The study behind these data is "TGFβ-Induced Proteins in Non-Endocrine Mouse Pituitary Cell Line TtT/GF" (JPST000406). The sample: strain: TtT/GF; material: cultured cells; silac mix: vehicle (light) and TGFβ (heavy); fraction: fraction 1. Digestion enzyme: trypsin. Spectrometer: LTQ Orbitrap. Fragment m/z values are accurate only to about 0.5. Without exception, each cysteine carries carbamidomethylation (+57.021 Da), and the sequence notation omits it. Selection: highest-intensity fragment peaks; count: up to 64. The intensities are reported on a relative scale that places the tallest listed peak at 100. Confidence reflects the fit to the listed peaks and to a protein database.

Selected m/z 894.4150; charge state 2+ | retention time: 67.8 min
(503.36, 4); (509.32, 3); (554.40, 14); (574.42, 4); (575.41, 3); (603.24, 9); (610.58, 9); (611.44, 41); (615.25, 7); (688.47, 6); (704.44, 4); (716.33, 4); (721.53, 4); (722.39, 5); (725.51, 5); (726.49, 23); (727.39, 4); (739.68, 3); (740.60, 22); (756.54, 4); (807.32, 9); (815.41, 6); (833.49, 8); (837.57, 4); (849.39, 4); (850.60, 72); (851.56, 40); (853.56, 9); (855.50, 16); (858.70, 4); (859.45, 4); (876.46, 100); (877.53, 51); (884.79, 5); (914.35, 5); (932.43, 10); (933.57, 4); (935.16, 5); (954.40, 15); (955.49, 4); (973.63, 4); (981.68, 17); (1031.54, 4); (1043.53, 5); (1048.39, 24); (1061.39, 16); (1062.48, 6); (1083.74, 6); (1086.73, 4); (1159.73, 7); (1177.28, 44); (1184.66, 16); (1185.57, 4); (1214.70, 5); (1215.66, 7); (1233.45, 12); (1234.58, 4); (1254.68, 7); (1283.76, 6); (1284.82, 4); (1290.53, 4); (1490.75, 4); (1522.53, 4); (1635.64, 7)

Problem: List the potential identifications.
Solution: DCEECIQLEPTFIK[Label:13C(6)], 99%

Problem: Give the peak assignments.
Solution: {"611.44": "y5", "740.60": "y6", "853.56": "y7", "981.68": "y8", "1254.68": "y10", "807.32": "b6", "1048.39": "b8", "1177.28": "b9", "1522.53": "b12", "1635.64": "b13", "722.39": "y6-H2O", "1031.54": "b8-NH3"}

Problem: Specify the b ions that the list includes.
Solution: b6, b8, b9, b12 and b13.

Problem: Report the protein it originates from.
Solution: Stress-induced-phosphoprotein 1 (Stip1, Q60864), residues 416 to 429.

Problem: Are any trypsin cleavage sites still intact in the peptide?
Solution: None were missed.

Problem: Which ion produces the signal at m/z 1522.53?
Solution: The m/z 1522.53 peak is b12, meaning the first 12 residues (DCEECIQLEPTF), charge 1+.